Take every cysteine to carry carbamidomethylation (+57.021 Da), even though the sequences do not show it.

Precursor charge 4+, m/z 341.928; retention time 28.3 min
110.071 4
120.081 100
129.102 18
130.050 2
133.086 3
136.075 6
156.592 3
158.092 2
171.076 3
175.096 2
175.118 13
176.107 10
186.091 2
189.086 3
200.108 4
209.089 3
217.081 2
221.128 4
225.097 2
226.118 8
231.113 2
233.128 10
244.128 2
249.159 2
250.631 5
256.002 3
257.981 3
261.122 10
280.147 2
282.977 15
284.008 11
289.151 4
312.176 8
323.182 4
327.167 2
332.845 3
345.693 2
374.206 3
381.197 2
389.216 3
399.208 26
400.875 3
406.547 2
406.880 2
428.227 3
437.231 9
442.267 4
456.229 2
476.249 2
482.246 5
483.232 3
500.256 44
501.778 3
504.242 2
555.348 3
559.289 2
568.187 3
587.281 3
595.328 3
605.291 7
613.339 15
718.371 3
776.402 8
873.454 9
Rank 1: FTN(deam)KPYLTSHR, very high, 98%
Modified residues: deamidation on N3; Explained intensity: 71%; Cleavages seen: 8 of 10; From protein: DNA-binding protein REPIN1 (REPIN1, Q9BWE0); Position in protein: 273-283; Taxon: Homo sapiens; Order not shown by the fragments: T2-K4
Identified fragments: 110.071 is Imm-H, 120.081 is Imm-F, 136.075 is Imm-Y, 156.592 is y2++, 158.092 is y1-NH3+, 171.076 is int TS-H2O, 175.118 is y1+, 189.086 is int TS, 200.108 is y3++, 217.081 is int TN(deam), 221.128 is a2+, 225.097 is int SH, 231.113 is b2-H2O+, 233.128 is int PY-CO, 244.128 is int N(deam)K, 250.631 is y4++, 261.122 is int PY, 312.176 is y2+, 374.206 is int PYL, 381.197 is y3-H2O+, 389.216 is int KPY, 399.208 is y3+, 406.547 is y10+++, 406.880 is y10+++ isotope, 428.227 is y7-H2O++, 437.231 is y7++, 482.246 is y4-H2O+, 483.232 is y4-NH3+, 500.256 is y4+, 504.242 is int N(deam)KPY, 587.281 is b10-NH3++, 595.328 is y5-H2O+, 613.339 is y5+, 776.402 is y6+, 873.454 is y7+

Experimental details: Material from Homo sapiens was analysed. The protease here was trypsin. MS2 fragmentation method: HCD.